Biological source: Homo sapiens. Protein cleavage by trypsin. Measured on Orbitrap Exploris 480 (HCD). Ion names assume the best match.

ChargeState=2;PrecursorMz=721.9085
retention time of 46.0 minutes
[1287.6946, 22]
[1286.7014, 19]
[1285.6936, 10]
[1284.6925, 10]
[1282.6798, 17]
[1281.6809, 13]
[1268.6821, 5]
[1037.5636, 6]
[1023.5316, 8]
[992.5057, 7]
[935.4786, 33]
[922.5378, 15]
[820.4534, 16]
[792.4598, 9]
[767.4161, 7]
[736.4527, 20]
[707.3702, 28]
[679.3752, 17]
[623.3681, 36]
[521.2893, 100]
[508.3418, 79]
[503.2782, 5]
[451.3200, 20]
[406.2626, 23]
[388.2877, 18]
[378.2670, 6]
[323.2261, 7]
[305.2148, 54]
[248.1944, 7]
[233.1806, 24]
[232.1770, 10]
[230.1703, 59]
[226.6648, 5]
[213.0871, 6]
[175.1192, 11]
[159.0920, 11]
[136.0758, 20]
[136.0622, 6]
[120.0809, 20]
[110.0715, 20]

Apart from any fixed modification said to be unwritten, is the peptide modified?
Yep: a TMTpro tag on the N-terminus and a TMTpro tag on K7.

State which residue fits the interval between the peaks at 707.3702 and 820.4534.
With a residue mass of 113.0841, leucine or isoleucine (L/I) matches the gap of 113.0832.

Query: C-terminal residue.
That is lysine (K).

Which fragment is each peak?
451.3200 = y1; 508.3418 = y2; 623.3681 = y3; 736.4527 = y4; 922.5378 = y5; 1037.5636 = y6; 406.2626 = b1; 521.2893 = b2; 707.3702 = b3; 820.4534 = b4; 935.4786 = b5; 992.5057 = b6; 503.2782 = b2-H2O; 378.2670 = a1; 679.3752 = a3; 792.4598 = a4; 159.0920 = immonium W; 305.2148 = tag ion

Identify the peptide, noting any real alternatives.
[TMTpro]-TDWLDGK[TMTpro] (99%)

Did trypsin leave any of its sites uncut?
No.

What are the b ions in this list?
b1, b2, b3, b4, b5 and b6.

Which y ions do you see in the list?
y1, y2, y3, y4, y5 and y6.

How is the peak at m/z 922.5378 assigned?
The ion at m/z 922.5378 is y5, corresponding to the last 5 residues (WLDGK), charge 1+.